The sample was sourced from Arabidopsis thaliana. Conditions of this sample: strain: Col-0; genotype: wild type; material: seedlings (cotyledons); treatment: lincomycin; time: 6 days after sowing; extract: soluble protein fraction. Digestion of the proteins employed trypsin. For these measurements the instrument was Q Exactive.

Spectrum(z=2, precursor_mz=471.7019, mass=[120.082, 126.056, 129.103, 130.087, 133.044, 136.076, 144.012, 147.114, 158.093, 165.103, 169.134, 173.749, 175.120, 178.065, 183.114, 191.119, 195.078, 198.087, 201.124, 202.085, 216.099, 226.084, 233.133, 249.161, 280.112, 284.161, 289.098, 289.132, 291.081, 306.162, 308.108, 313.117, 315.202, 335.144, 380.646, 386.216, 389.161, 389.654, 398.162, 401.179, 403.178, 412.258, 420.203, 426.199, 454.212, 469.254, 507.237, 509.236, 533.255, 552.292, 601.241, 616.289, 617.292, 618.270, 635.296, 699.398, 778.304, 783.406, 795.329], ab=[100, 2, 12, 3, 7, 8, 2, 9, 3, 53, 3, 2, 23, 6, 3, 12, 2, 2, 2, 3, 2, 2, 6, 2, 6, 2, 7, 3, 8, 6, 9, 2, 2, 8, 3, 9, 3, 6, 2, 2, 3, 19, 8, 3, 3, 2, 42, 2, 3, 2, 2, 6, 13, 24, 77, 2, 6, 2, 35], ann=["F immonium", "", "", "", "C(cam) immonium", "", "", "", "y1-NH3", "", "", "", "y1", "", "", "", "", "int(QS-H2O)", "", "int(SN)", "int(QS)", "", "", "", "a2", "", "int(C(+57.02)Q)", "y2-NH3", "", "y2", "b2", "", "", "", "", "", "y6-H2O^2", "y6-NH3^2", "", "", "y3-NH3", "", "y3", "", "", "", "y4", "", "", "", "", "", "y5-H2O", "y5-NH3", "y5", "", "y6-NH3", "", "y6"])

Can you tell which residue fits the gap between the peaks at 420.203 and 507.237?
It works out to 87.034, which fits serine (S) (residue mass 87.032).

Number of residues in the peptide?
Peptide length = 7 residues.

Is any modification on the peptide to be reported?
Yes, namely carbamidomethylation on C2.

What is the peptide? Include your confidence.
* FC(+57.02)QSNMR - 99%

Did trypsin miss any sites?
None.

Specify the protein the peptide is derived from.
UDP-glucuronic acid decarboxylase 5 (UXS5, Q9SN95), residues 24 to 30.

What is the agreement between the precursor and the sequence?
Against the calculated m/z of 471.6997, the error is +4.8 ppm.